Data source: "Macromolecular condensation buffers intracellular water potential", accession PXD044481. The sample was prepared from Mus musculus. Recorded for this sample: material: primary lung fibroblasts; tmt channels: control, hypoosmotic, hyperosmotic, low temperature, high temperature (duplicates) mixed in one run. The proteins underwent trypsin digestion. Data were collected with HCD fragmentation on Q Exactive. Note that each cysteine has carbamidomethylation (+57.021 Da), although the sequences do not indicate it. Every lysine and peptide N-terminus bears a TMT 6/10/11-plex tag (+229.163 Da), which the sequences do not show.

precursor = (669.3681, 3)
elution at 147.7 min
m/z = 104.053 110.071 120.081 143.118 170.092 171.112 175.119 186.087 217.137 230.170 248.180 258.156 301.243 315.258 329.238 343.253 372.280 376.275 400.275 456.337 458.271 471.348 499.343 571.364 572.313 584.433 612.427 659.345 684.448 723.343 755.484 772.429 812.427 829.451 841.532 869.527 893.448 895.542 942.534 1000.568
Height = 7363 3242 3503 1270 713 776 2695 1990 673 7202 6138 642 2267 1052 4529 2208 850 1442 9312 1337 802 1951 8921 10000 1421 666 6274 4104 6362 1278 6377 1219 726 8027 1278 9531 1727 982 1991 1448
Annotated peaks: 175.12 = y1 +R | 723.34 = y6 | 893.45 = y8 +GL | 343.25 = b1 +I | 456.34 = b2 +L | 571.36 = b3 +D | 684.45 = b4 +I | 755.48 = b5 +A | 869.53 = b6 +N | 1000.57 = b7 +M | 258.16 = y2-CH4SO | 458.27 = y4-CH4SO | 572.31 = y5-CH4SO | 659.35 = y6-CH4SO | 772.43 = y7-CH4SO | 829.45 = y8-CH4SO | 942.53 = y9-CH4SO | 315.26 = a1 | 841.53 = a6 | 104.05 = imm. M | 230.17 = tag ion
ID: ILDIANMLGLSNTVM[Oxidation]R (high, 99%)
Modifications: oxidation on M15; Monoisotopic mass: 2005.0903 Da; Share of listed intensity explained: 58%; Bonds covered: 10 of 15; Protein match: Golgi SNAP receptor complex member 2 (Gosr2, O35166); Protein positions: 165-180; Organism: Mus musculus; Order not shown by the fragments: G9-L10, S11-M15